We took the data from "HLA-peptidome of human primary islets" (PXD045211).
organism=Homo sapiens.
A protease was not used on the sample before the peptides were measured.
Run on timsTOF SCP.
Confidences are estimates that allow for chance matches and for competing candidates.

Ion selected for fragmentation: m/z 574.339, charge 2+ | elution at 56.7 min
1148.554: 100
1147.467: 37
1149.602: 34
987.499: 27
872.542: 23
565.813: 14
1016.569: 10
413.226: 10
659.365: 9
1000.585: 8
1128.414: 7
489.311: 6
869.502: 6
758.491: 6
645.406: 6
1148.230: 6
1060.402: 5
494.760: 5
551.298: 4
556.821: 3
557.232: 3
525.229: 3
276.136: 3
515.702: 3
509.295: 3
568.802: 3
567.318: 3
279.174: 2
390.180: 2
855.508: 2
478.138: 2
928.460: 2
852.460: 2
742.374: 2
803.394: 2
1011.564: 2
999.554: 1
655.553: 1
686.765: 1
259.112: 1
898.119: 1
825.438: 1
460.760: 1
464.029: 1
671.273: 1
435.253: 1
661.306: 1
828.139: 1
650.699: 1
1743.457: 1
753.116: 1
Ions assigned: 259.112 = b2-NH3+, 276.136 = b2+, 279.174 = y2+, 390.180 = b3+, 435.253 = b7++, 489.311 = y4+, 565.813 = prec-NH3++, 645.406 = y5+, 659.365 = b5+, 758.491 = y6+, 852.460 = b7-NH3+, 855.508 = y7-NH3+, 869.502 = b7+, 872.542 = y7+, 999.554 = b8-NH3+, 1000.585 = y8+, 1016.569 = b8+
Putative peptide: FQNIRPLFI (confidence 99%)
PTMs: none | Molecular formula: C56H86N14O12 | Backbone bonds with an ion: 7 of 8 | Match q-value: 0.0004 | Protein match: GTP-binding protein 4 (GTPBP4, Q9BZE4) | Residues: 272-280 | Neutral mass: 1146.663 Da